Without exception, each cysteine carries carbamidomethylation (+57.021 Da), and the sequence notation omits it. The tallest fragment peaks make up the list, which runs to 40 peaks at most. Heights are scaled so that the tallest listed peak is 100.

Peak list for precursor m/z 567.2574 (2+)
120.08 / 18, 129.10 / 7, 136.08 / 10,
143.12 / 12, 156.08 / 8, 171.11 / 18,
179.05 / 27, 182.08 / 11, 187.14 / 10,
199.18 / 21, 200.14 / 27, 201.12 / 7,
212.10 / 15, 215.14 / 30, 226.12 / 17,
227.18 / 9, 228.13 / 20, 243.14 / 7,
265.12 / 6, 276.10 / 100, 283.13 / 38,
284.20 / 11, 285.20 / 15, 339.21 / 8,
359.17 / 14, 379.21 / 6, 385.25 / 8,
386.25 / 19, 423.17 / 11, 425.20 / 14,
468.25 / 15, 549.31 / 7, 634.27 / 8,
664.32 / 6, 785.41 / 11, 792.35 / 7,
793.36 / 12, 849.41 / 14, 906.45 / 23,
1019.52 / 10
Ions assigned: {"179.05": "y1 +C", "276.10": "y2 +P", "423.17": "y3 +F", "634.27": "y5 +PN", "228.13": "b2 +NL", "200.14": "a2", "359.17": "internal-PNF", "120.08": "immonium F"}
Peptide call: NLSGQPNFPC (very high, 99%)
Modifications: only the fixed ones
Elemental formula: C48H72N14O16S
Mass error: +2.7 ppm
Share of listed intensity explained: 35%
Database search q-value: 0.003
From protein: Transmembrane 9 superfamily member (tm9sf3, Q7ZV33)
Protein's organism: Danio rerio
Measured neutral mass: 1132.500 Da
Stretches of unproven order: N1-L2, S3-Q5, P6-N7

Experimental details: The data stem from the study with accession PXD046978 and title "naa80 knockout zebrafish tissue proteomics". Material from Danio rerio was analysed. Conditions of this sample: material: gut; genotype: wild type. Enzymatic digestion was performed using trypsin. Spectra from Orbitrap Exploris 480, fragmentation method HCD.